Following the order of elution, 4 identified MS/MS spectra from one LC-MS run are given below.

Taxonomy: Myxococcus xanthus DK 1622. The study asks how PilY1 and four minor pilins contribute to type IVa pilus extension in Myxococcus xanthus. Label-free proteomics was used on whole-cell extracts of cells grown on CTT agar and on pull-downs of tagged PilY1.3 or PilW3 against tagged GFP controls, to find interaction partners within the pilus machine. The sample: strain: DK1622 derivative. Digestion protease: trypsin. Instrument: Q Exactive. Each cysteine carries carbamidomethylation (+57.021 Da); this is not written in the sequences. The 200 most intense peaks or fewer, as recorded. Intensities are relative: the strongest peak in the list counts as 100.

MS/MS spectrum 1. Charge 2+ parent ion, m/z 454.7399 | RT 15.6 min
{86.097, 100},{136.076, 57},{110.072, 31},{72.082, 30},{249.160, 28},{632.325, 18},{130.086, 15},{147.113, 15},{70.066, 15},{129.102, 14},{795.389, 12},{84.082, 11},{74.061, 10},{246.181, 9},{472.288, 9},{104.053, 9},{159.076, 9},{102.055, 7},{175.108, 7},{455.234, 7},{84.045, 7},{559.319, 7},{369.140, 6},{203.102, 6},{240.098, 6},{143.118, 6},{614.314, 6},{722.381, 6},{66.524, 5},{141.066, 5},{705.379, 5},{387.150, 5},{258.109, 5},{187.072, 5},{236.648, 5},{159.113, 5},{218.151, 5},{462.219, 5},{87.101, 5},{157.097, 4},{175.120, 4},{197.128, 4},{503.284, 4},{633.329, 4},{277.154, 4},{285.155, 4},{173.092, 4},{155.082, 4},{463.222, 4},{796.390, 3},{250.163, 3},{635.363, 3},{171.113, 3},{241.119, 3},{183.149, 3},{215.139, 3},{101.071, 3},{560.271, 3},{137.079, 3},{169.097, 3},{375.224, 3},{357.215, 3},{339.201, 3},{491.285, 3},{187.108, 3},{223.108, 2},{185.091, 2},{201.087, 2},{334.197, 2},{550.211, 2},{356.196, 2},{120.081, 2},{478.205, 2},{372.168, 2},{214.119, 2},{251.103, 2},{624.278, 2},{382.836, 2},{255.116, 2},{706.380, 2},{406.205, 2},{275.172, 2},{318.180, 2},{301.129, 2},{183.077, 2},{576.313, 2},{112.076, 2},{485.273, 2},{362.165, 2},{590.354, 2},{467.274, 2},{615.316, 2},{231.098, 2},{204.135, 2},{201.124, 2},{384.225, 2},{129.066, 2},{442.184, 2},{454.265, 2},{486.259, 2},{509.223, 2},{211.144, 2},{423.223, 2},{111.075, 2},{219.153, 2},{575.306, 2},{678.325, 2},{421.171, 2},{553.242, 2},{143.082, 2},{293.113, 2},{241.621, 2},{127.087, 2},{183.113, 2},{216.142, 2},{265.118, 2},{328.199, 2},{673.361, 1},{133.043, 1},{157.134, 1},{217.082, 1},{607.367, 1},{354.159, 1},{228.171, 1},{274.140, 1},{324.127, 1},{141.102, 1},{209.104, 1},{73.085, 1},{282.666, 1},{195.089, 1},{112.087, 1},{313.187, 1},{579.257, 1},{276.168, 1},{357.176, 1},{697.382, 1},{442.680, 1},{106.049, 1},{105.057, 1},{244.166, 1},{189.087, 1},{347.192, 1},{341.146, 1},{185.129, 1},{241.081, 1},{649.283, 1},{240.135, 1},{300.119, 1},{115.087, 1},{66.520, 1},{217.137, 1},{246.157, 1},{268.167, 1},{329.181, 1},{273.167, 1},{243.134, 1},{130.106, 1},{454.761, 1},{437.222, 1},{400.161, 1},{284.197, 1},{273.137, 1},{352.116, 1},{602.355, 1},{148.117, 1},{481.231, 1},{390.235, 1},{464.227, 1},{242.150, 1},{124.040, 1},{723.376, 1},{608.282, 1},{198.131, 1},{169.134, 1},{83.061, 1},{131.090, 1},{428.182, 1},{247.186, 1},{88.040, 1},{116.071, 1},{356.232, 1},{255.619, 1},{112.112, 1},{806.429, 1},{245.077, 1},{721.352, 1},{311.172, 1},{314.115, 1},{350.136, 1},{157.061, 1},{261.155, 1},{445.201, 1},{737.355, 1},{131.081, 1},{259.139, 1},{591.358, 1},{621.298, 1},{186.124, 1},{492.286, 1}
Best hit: LYEQEVK - 99%
Fragment annotation: Imm-V (72.082), Imm-V+i (73.085), Imm-E-H2O (84.045), Imm-K-NH3 (84.082), Imm-L/I (86.097), Imm-L/I+i (87.101), Imm-Q (101.071), Imm-E (102.055), y1-H2O (129.102), y1-NH3 (130.086), y1-H2O+i (130.106), y1-NH3+i (131.090), Imm-Y (136.076), Imm-Y+i (137.079), y1 (147.113), y1+i (148.117), y2-H2O (228.171), int. EQ-H2O (240.098), y2 (246.181), y2+i (247.186), a2 (249.160), a2+i (250.163), int. EQ (258.109), int. YE-CO (265.118), b2 (277.154), int. YE (293.113), int. QEV (357.176), y3-H2O (357.215), int. EQE-H2O (369.140), y3 (375.224), int. EQE (387.150), int. YEQ (421.171), y4-H2O (485.273), y4-NH3 (486.259), y4 (503.284), int. YEQE (550.211), y5-H2O (614.314), y5-H2O+i (615.316), y5 (632.325), y5+i (633.329), y6 (795.389), y6+i (796.390)

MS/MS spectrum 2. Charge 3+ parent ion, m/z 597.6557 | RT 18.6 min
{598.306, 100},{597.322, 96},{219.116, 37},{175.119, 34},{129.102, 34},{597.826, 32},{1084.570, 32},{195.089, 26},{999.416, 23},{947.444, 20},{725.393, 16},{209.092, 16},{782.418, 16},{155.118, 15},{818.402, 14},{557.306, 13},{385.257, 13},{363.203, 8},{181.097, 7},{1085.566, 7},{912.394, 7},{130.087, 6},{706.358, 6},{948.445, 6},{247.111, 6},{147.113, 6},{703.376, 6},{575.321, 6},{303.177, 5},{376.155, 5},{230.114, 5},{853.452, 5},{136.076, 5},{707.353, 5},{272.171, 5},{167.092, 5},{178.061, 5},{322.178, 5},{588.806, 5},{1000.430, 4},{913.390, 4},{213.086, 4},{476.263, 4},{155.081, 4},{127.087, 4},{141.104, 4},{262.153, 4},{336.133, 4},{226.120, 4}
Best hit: KTKPGSGPGQAGPAGDLPR - 90%
Fragment annotation: y1 (175.119), int. AGP (226.120), y2 (272.171), y7²⁺ (363.203), y3 (385.257), y5 (557.306), y7 (725.393), y8 (782.418), y9 (853.452)

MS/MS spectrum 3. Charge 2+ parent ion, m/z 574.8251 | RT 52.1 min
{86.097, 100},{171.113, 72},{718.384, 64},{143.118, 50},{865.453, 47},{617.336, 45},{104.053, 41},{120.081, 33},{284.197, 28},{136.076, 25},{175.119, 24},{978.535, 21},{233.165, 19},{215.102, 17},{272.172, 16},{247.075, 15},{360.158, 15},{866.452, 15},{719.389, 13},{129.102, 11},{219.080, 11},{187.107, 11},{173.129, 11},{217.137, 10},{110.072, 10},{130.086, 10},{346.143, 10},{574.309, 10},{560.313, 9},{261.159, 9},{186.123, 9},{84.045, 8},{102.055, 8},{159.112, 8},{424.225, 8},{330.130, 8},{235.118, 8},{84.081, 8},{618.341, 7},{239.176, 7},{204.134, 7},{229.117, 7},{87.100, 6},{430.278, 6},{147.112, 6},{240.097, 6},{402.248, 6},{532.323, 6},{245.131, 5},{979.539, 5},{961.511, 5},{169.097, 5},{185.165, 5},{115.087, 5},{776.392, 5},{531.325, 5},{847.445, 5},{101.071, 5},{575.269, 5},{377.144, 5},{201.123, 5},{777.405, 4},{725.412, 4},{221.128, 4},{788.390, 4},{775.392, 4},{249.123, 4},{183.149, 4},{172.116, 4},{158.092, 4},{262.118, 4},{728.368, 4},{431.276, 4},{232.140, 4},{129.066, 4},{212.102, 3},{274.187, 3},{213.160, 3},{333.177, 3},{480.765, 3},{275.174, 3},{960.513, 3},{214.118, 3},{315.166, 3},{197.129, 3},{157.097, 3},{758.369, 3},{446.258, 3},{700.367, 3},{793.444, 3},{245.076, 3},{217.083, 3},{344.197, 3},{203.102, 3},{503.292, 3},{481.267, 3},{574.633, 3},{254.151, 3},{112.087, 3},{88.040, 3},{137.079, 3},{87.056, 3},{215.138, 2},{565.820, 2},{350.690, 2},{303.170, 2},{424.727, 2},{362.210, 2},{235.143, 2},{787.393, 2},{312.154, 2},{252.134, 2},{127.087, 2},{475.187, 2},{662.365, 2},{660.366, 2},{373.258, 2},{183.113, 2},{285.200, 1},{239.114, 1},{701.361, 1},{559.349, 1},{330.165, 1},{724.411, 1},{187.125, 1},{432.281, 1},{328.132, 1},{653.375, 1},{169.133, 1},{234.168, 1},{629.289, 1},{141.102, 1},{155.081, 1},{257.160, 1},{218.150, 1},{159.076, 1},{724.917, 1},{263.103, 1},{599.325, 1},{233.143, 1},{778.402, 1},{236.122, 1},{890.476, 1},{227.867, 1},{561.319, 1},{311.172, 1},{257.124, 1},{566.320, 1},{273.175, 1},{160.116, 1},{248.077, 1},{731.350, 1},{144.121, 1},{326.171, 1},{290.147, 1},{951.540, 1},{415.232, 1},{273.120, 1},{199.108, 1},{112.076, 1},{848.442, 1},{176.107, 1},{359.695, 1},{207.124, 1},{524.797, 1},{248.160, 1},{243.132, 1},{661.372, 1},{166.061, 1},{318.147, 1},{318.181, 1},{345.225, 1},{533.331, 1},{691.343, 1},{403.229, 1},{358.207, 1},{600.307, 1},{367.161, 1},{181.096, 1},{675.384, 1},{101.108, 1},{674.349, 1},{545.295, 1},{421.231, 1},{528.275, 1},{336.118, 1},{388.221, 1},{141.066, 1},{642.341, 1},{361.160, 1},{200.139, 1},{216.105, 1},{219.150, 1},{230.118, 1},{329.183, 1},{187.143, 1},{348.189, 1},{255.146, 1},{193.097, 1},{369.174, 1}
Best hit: AVLFTGGTGIGR - 99%
Fragment annotation: Imm-L/I (86.097), Imm-L/I+i (87.100), Imm-R-NH3 (112.087), Imm-F (120.081), int. TG-H2O (141.066), a2 (143.118), a2+i (144.121), y1-NH3 (158.092), int. TG (159.076), b2 (171.113), b2+i (172.116), y1 (175.119), int. VL-CO (185.165), int. VL (213.160), int. FT-CO (221.128), y2 (232.140), y2+i (233.143), int. LF-CO (233.165), int. LF-CO+i (234.168), int. FT (249.123), int. LF (261.159), int. GGTG (273.120), b3 (284.197), b3+i (285.200), int. GTGI (329.183), int. LFT-H2O (344.197), y3 (345.225), y8-H2O²⁺ (350.690), y8²⁺ (359.695), int. LFT (362.210), y4 (402.248), y9-H2O²⁺ (424.225), y9-H2O²⁺+i (424.727), y10-H2O²⁺ (480.765), y10-H2O²⁺+i (481.267), y5 (503.292), y6 (560.313), y6+i (561.319), precursor-H2O²⁺ (565.820), precursor-H2O²⁺+i (566.320), y7-H2O (599.325), y7-NH3 (600.307), y7 (617.336), y7+i (618.341), y8-H2O (700.367), y8-NH3 (701.361), y8 (718.384), y8+i (719.389), y9-H2O (847.445), y9-H2O+i (848.442), y9 (865.453), y9+i (866.452), y10-NH3 (961.511), y10 (978.535), y10+i (979.539)
Another precursor seems to contribute: TTPHMYVIDETGVVR (3+, m/z 573.29): b2 (203.102), y2 (274.187), y3 (373.258), y4 (430.278), y5 (531.325), y6 (660.366), y7 (775.392)

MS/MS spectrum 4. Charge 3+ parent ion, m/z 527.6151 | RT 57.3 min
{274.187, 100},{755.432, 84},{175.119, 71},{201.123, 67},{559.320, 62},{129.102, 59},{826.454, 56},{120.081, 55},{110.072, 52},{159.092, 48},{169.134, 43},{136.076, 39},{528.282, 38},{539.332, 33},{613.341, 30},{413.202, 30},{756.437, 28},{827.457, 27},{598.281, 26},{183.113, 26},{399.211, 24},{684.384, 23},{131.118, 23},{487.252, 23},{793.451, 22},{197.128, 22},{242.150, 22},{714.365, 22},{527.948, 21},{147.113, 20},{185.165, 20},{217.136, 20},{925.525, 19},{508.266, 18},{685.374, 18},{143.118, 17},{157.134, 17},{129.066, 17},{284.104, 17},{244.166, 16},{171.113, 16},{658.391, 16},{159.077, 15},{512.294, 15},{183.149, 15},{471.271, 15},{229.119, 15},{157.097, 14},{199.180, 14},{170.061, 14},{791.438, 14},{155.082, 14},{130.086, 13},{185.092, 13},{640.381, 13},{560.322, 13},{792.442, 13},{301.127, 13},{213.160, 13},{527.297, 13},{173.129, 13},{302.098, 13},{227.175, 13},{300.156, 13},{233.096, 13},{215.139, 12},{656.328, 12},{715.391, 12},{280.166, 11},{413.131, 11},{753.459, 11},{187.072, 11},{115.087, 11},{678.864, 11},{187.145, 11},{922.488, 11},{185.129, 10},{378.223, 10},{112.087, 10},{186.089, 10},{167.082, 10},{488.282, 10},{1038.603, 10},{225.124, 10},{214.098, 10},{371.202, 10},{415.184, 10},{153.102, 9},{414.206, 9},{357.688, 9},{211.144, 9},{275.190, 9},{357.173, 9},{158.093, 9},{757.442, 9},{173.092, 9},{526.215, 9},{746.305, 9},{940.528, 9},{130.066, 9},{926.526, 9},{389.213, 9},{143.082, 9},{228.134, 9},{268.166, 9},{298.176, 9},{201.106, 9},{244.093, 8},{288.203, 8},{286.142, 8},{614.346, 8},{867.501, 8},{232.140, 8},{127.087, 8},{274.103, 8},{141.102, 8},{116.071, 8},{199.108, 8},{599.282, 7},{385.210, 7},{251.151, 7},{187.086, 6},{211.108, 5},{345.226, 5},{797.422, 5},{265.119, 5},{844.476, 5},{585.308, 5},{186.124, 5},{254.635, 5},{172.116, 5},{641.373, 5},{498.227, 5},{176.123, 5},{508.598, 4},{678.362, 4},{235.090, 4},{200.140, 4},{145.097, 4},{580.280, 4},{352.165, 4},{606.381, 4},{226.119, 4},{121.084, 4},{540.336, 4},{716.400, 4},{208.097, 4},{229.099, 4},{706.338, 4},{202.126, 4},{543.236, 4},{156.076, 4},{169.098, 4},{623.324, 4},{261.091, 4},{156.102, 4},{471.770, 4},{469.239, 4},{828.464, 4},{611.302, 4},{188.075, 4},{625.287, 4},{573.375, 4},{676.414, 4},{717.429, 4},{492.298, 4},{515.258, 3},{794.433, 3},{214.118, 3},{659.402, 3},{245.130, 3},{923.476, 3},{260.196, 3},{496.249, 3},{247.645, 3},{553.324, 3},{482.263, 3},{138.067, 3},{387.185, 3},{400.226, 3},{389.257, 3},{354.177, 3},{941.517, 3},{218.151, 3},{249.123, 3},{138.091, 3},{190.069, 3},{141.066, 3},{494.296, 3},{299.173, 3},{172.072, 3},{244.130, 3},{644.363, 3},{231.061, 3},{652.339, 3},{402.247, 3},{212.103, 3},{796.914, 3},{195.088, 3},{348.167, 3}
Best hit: EVPSLDGQPVAVDVR - 99%
Fragment annotation: Imm-R-NH3 (112.087), y1-NH3 (158.093), y1 (175.119), y1+i (176.123), a2 (201.123), a2+i (202.126), b2-H2O (211.108), b2 (229.119), int. PVA (268.166), y2 (274.187), y2+i (275.190), y5²⁺ (280.166), int. LDG (286.142), a3 (298.176), y3-H2O (371.202), y7²⁺ (378.223), a4 (385.210), y3 (389.213), b4 (413.202), b4+i (414.206), int. PVAVD (482.263), y4 (488.282), y5 (559.320), y5+i (560.322), int. PSLDGQ (598.281), int. PSLDGQ+i (599.282), y6-H2O (640.381), y6-NH3 (641.373), y6 (658.391), y7 (755.432), y7+i (756.437), y7+2i (757.442), y9 (940.528)